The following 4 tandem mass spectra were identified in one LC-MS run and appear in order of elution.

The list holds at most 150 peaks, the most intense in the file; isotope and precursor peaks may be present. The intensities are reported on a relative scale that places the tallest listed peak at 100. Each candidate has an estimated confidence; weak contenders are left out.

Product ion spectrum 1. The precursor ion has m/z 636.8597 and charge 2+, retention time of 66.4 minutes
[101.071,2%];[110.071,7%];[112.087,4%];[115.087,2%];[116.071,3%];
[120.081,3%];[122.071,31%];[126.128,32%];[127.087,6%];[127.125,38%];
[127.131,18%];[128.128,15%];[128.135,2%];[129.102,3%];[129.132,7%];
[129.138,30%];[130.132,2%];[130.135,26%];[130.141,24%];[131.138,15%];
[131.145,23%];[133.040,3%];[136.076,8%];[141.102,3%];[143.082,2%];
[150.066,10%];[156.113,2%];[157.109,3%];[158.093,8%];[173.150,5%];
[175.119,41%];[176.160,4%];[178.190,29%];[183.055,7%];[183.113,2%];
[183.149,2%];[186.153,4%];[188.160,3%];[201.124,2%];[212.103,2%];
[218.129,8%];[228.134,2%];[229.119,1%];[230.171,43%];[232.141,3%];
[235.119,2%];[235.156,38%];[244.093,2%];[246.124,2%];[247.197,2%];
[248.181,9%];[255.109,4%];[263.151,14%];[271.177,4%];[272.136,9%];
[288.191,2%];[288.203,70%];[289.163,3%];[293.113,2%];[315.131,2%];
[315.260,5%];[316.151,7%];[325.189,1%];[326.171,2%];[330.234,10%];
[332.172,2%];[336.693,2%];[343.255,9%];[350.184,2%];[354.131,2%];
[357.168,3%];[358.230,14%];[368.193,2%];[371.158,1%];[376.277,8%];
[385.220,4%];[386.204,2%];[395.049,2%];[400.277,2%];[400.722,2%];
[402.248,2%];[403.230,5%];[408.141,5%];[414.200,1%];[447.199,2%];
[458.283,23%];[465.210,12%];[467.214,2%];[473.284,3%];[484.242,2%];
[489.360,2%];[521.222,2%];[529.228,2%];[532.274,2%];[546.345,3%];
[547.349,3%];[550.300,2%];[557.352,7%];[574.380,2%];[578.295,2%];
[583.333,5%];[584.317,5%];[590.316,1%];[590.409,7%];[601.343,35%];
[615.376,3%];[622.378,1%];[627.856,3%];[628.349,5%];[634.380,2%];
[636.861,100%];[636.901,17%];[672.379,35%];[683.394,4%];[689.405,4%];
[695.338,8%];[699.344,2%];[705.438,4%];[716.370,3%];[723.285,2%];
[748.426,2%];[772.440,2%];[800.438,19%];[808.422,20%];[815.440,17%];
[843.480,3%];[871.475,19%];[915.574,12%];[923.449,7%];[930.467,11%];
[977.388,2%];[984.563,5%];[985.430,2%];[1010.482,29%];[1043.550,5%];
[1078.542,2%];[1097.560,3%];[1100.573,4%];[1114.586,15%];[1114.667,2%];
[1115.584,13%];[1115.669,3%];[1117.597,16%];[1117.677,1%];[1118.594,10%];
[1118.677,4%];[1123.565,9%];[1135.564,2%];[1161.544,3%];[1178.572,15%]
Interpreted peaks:
175.12	y1 +R
289.16	y2 +N
402.25	y3 +L
473.28	y4 +A
601.34	y5 +Q
716.37	y6 +D
815.44	y7 +V
930.47	y8 +D
343.26	b1 +(tmt)-L
458.28	b2 +D
557.35	b3 +V
672.38	b4 +D
800.44	b5 +Q
871.48	b6 +A
984.56	b7 +L
157.11	y1-H2O
158.09	y1-NH3
272.14	y2-NH3
385.22	y3-NH3
584.32	y5-NH3
699.34	y6-NH3
315.26	a1
772.44	a5
843.48	a6
627.86	p-H2O 2+
628.35	p-NH3 2+
636.86	p 2+
315.13	internal-DQA
414.20	internal-VDQA
101.07	immonium Q
112.09	immonium R-NH3
230.17	intact tag
126.13	reporter
127.13	reporter
127.13	reporter
128.13	reporter
128.14	reporter
129.13	reporter
129.14	reporter
130.13	reporter
130.14	reporter
130.14	reporter
131.14	reporter
131.15	reporter
Putative peptide: (tmt)-LDVDQALNR
Match probability: 99%
Further peaks fit a co-eluting peptide: (tmt)-QPLDTLK(tmt) [z=2] - y1 376.28, y2 489.36, y3 590.41, b4 683.39, y4 705.44, y6 915.57

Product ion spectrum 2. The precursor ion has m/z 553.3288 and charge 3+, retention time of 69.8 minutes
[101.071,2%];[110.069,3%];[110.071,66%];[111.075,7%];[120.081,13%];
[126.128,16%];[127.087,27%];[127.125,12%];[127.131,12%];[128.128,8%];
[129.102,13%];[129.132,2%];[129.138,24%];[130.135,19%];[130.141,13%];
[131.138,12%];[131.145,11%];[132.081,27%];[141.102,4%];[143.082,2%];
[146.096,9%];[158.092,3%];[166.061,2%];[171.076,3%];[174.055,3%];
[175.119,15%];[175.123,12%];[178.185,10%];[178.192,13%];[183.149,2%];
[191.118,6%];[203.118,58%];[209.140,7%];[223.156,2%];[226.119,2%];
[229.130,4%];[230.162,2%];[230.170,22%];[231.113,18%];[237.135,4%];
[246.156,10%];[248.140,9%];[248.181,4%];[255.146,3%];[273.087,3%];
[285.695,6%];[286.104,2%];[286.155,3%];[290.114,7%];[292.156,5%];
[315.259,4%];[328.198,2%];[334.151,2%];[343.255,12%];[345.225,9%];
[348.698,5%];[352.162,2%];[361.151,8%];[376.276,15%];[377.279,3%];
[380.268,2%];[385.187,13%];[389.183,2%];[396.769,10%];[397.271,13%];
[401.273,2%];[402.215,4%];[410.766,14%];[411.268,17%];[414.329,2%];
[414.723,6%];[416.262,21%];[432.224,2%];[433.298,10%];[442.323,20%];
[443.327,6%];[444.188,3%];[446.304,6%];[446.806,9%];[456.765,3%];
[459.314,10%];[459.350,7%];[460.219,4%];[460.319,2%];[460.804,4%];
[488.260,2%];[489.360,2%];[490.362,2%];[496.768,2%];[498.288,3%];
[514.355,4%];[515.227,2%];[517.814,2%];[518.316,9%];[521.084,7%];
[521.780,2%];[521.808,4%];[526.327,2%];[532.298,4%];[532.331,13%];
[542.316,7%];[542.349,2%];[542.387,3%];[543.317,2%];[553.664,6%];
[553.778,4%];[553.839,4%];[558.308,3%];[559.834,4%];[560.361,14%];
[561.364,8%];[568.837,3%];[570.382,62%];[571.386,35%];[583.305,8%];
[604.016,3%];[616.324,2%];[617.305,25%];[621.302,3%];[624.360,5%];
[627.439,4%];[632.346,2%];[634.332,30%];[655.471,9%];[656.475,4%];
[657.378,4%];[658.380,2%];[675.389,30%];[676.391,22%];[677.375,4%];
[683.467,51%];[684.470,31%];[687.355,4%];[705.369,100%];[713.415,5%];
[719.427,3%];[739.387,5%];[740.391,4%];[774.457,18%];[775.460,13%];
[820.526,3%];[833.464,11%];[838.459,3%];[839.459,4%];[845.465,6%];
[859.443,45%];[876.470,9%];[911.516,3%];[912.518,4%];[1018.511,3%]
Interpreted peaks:
376.28	y1 +K(tmt)
624.36	y3 +TM(ox)
739.39	y4 +D
838.46	y5 +V
488.26	y6 2+ +H
343.26	b1 +(tmt)-L
442.32	b2 +V
570.38	b3 +Q
683.47	b4 +I
820.53	b5 +H
410.77	b5 2+
517.81	b7 2+ +VD
459.31	y2-CH4SO
560.36	y3-CH4SO
675.39	y4-CH4SO
774.46	y5-CH4SO
911.52	y6-CH4SO
315.26	a1
414.33	a2
542.39	a3
655.47	a4
352.16	internal-HVD
101.07	immonium Q
110.07	immonium H
230.17	intact tag
126.13	reporter
127.13	reporter
127.13	reporter
128.13	reporter
129.13	reporter
129.14	reporter
130.14	reporter
130.14	reporter
131.14	reporter
131.15	reporter
111.08	immonium H 13C
377.28	y1 13C
443.33	b2 13C
460.32	y2-CH4SO 13C
561.36	y3-CH4SO 13C
571.39	b3 13C
656.48	a4 13C
676.39	y4-CH4SO 13C
684.47	b4 13C
740.39	y4 13C
775.46	y5-CH4SO 13C
839.46	y5 13C
Putative peptide: (tmt)-LVQIHVDTM(ox)K(tmt)
Match probability: 99%

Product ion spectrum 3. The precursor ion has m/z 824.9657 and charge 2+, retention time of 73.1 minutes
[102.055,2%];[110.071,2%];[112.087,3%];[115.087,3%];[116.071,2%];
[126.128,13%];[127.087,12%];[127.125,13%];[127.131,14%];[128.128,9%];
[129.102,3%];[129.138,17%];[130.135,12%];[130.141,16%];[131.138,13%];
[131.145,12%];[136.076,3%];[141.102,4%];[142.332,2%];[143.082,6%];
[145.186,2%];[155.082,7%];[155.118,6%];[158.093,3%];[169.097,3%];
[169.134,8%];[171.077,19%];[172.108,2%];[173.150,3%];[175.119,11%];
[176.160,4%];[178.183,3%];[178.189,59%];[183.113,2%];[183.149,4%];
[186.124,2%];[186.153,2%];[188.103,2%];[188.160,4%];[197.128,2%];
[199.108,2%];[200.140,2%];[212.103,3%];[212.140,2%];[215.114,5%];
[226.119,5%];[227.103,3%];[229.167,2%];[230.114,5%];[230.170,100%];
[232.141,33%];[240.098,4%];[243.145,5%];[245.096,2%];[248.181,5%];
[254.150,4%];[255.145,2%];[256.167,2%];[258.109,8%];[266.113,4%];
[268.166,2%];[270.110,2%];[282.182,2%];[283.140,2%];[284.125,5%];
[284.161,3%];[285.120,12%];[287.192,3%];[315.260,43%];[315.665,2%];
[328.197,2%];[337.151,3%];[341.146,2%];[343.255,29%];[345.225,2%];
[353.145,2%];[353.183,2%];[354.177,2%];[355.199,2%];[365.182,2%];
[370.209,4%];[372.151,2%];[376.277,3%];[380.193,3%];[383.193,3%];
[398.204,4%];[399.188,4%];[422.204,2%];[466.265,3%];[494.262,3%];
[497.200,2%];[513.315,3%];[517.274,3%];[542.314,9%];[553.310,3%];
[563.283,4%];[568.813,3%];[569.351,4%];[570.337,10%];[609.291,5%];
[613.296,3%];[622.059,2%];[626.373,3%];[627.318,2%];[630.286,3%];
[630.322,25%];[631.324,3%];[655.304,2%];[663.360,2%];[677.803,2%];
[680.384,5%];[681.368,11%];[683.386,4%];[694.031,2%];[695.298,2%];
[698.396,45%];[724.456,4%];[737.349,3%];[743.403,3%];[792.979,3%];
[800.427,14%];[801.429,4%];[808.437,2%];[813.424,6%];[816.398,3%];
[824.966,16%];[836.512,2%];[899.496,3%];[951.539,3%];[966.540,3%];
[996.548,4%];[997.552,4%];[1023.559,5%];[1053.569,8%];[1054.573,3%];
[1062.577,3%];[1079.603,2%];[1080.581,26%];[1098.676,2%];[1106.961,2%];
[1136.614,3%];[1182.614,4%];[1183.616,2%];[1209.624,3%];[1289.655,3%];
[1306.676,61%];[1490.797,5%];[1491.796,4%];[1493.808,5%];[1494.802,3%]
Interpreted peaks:
175.12	y1 +R
232.14	y2 +G
345.23	y3 +I
513.32	y5 +PA
570.34	y6 +G
698.40	y7 +Q
813.42	y8 +D
1023.56	y10 +PI
1080.58	y11 +G
1209.62	y12 +E
1306.68	y13 +P
343.26	b1 +(tmt)-I
569.35	b3 +PE
626.37	b4 +G
836.51	b6 +PI
951.54	b7 +D
1079.60	b8 +Q
1136.61	b9 +G
158.09	y1-NH3
215.11	y2-NH3
328.20	y3-NH3
553.31	y6-NH3
681.37	y7-NH3
1289.66	y13-NH3
1062.58	b8-NH3
315.26	a1
824.97	p 2+
226.12	internal-GPA
266.11	internal-PEG-H2O
268.17	internal-GPI
282.18	internal-PAI
283.14	internal-QGP
284.13	internal-PEG
354.18	internal-QGPA
383.19	internal-GPID
494.26	internal-PEGPI
609.29	internal-PEGPID
102.06	immonium E
112.09	immonium R-NH3
230.17	intact tag
126.13	reporter
127.13	reporter
127.13	reporter
128.13	reporter
129.14	reporter
130.14	reporter
130.14	reporter
131.14	reporter
131.15	reporter
Putative peptide: (tmt)-IPEGPIDQGPAIGR
Match probability: 99%

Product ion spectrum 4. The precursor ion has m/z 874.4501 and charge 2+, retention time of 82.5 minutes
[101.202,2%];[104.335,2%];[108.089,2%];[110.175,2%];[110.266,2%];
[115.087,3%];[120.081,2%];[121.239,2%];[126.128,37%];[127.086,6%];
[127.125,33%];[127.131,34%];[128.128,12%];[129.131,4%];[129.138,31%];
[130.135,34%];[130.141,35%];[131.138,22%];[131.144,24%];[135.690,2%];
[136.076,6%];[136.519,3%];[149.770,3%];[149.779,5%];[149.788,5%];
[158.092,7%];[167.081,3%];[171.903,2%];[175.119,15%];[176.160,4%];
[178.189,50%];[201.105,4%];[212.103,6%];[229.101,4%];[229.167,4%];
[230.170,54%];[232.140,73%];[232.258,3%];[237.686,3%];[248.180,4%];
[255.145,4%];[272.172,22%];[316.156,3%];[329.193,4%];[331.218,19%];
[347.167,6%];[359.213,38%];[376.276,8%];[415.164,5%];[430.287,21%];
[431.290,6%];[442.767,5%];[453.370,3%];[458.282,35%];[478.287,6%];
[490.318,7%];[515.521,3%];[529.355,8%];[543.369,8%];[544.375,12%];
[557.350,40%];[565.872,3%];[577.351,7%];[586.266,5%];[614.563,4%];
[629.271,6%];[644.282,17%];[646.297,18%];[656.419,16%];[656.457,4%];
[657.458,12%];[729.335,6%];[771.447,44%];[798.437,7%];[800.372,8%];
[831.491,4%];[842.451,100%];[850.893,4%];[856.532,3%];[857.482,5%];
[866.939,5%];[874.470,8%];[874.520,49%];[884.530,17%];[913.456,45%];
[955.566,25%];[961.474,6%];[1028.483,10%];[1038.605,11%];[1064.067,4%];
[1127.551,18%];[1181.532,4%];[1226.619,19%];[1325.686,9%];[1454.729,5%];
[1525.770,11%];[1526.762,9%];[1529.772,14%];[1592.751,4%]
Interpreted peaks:
175.12	y1 +R
232.14	y2 +G
347.17	y3 +D
646.30	y6 +PMA
359.21	b1 +(tmt)-E
458.28	b2 +V
557.35	b3 +V
656.42	b4 +V
771.45	b5 +D
884.53	b6 +L
955.57	b7 +A
158.09	y1-NH3
629.27	y6-NH3
729.34	y7-CH4SO
800.37	y8-CH4SO
913.46	y9-CH4SO
1028.48	y10-CH4SO
1127.55	y11-CH4SO
1226.62	y12-CH4SO
1325.69	y13-CH4SO
1038.61	b8-CH4SO
331.22	a1
430.29	a2
529.36	a3
856.53	a6
842.45	p-CH4SO 2+
415.16	internal-PMAD
230.17	intact tag
126.13	reporter
127.13	reporter
127.13	reporter
128.13	reporter
129.13	reporter
129.14	reporter
130.14	reporter
130.14	reporter
131.14	reporter
131.14	reporter
431.29	a2 13C
Putative peptide: (tmt)-EVVVDLAM(ox)PMADGR
Match probability: 99%

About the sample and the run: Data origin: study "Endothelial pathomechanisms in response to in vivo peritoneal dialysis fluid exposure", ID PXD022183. The biological source of the sample is Homo sapiens. Micro-dissected arteriolar rings lysed in urea/thiourea/CHAPS buffer, FASP tryptic digestion, TMT 10-plex labelling, pooled, high-pH reverse-phase offline fractionation, low-pH nano-LC-MS/MS with data-dependent top-15 HCD on Orbitrap. Enzyme used for proteolysis: trypsin. Instrument: Q Exactive; fragmentation: HCD.